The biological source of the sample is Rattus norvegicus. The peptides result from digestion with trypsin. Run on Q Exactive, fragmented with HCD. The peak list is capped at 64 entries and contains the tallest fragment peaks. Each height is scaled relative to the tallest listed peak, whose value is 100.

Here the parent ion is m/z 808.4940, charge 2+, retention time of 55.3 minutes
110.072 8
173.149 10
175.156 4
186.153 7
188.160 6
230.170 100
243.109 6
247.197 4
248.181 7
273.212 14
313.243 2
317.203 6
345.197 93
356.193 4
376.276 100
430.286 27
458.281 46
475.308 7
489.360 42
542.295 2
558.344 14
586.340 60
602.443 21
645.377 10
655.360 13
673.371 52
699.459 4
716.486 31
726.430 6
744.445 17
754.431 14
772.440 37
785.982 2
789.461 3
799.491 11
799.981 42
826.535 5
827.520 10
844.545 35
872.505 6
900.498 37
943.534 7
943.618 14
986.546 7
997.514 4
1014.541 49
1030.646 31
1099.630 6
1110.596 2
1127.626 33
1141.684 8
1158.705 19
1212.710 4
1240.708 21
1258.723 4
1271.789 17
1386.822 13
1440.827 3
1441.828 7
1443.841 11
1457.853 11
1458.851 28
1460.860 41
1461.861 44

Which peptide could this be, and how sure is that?
[+229.1629]-DLQSVQNLLK[+229.1629] [0.99]

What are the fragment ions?
230.170 = intact tag; 243.109 = int. QN; 317.203 = a1; 345.197 = b1; 356.193 = int. QNL; 376.276 = y1; 430.286 = a2; 458.281 = b2; 489.360 = y2; 558.344 = a3; 586.340 = b3; 602.443 = y3; 645.377 = a4; 655.360 = b4-H2O; 673.371 = b4; 699.459 = y4-NH3; 716.486 = y4; 744.445 = a5; 754.431 = b5-H2O; 772.440 = b5; 799.491 = prec-H2O^2+; 799.981 = prec-NH3^2+; 827.520 = y5-NH3; 844.545 = y5; 872.505 = a6; 900.498 = b6; 943.618 = y6; 986.546 = a7; 997.514 = b7-NH3; 1014.541 = b7; 1030.646 = y7; 1099.630 = a8; 1110.596 = b8-NH3; 1127.626 = b8; 1141.684 = y8-NH3; 1158.705 = y8; 1212.710 = a9; 1240.708 = b9; 1271.789 = y9

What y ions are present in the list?
y1, y2, y3, y4, y5, y6, y7, y8 and y9.

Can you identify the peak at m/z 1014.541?
m/z 1014.541, ion b7, the first 7 residues (DLQSVQN), charge 1+.

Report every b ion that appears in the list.
b1, b2, b3, b4, b5, b6, b7, b8 and b9.

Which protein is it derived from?
Spectrin alpha chain, erythrocytic 1 (Spta1, D4A678), residues 1742 to 1751; number of other genes with the same peptide: 1.